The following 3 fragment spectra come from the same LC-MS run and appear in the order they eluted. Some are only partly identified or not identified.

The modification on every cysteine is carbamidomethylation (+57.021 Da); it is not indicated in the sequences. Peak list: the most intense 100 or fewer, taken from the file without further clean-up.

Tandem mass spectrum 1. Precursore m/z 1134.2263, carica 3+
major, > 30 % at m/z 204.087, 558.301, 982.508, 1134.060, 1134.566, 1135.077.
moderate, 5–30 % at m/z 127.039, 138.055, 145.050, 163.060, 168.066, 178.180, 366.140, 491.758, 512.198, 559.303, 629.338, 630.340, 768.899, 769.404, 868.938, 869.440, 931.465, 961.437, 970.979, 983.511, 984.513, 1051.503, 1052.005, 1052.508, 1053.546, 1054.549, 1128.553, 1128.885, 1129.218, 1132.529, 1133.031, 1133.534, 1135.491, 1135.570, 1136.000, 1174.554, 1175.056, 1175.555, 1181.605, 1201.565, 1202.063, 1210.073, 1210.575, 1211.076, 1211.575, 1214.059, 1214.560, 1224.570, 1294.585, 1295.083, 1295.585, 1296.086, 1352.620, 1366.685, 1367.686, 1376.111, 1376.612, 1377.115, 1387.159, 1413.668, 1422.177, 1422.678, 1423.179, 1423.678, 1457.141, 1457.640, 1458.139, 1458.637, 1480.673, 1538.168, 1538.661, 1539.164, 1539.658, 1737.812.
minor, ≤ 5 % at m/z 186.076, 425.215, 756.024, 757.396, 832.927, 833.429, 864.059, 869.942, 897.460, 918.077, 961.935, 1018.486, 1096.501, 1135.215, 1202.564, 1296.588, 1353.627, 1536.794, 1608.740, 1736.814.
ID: QPQTQQQ(deam)QQQQQQQQGLGQQAPQQAPSQAR (speculative, 30%); QPQTQQ(deam)QQQQQQQQQGLGQQAPQQAPSQAR (speculative, 30%); QPQTQ(deam)QQQQQQQQQQGLGQQAPQQAPSQAR (speculative, 25%)
Species: Mus musculus; Observed mass: 3399.657 Da
Fragment assignments for the first candidate: internal QQAP at 425.215, y9²⁺ at 491.758, y5 at 558.301, y5 13C at 559.303, y6 at 629.338, y6 13C at 630.340, y7 at 757.396, y15²⁺ at 768.899, y15²⁺ 13C at 769.404, y16²⁺ at 832.927, y16²⁺ 13C at 833.429, y9 at 982.508, y9 13C at 983.511, y9 13C2 at 984.513, y10 at 1053.546, y10 13C at 1054.549, b9 at 1096.501, y11 at 1181.605, b10 at 1224.570, b11 at 1352.620, b11 13C at 1353.627, y13 at 1366.685, y13 13C at 1367.686, b12 at 1480.673, y15 at 1536.794, b13 at 1608.740

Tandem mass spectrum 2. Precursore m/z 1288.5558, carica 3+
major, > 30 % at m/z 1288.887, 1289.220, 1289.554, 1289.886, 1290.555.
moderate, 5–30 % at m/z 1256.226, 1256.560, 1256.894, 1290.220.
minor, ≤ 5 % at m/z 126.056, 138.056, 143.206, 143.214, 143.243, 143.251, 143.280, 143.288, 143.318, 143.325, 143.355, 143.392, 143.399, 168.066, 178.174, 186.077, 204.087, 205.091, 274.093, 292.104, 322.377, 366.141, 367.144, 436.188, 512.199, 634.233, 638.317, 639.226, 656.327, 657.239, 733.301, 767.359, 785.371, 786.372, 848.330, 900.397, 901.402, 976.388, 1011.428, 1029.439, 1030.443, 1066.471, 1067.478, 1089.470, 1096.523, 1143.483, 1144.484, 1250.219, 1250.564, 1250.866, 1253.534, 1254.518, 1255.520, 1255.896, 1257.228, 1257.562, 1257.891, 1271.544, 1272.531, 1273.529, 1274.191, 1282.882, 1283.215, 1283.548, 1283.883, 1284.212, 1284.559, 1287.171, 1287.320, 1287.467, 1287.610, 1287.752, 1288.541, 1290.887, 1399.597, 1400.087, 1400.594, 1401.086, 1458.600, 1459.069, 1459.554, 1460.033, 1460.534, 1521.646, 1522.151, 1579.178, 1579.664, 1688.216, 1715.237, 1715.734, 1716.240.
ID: TQSIYDDKNHRESNSNQCVYAAHN(deam)S(ph)VVIDECK as its M+1 isotope (speculative, 25%); TQSIYDDKNHRESNSNQCVYAAHNS(ph)VVIDECK as its M+2 isotope (speculative, 10%); TQSIYDDKN(deam)HRESNSNQCVYAAHNS(ph)VVIDECK as its M+1 isotope (speculative, 5%)
Observed mass: 3862.646 Da (M+1 peak)
Fragment assignments for the first candidate: y3 at 436.188, y8-H2O at 1011.428, y8 at 1029.439, y8 13C at 1030.443, b18²⁺ at 1089.470, y23²⁺ at 1399.597, y23²⁺ 13C at 1400.087, y23²⁺ 13C2 at 1400.594, y23²⁺ 13C3 at 1401.086

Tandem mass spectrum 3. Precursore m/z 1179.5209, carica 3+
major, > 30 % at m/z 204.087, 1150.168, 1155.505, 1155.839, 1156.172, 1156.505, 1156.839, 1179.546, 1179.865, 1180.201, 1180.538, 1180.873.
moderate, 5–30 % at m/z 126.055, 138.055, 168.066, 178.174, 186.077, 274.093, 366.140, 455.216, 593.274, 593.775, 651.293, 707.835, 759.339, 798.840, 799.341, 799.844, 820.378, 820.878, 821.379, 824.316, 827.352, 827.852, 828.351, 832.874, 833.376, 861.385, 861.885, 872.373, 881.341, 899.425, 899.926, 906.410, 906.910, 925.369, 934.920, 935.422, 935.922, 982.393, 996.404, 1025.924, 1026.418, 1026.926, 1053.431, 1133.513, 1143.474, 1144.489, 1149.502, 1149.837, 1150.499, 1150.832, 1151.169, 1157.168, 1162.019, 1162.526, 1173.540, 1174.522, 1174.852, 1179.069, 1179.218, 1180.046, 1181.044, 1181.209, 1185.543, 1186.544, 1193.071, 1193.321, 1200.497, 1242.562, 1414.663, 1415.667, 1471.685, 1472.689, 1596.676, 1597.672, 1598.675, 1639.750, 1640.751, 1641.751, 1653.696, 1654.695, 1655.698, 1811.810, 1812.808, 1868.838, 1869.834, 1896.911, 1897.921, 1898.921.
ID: QTFTGHESDINAICFFPKGN(deam)AFATGSDDATCR (fair, 80%)
Observed mass: 3535.541 Da
Fragment assignments: b12²⁺ at 651.293, b13²⁺ at 707.835, y7 at 824.316, b15²⁺ at 861.385, b15²⁺ 13C at 861.885, y8 at 881.341, b16²⁺ at 934.920, b16²⁺ 13C at 935.422, b16²⁺ 13C2 at 935.922, y9 at 982.393, y10 at 1053.431, y11 at 1200.497, b13 at 1414.663, b13 13C at 1415.667, b16 at 1868.838, b16 13C at 1869.834

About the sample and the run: Sample conditions: organism: Mus musculus; material: brain; treatment: untreated; extract: MAX glycopeptide enrichment. The protease here was trypsin. Instrument = Orbitrap Fusion Lumos; fragmentation = HCD.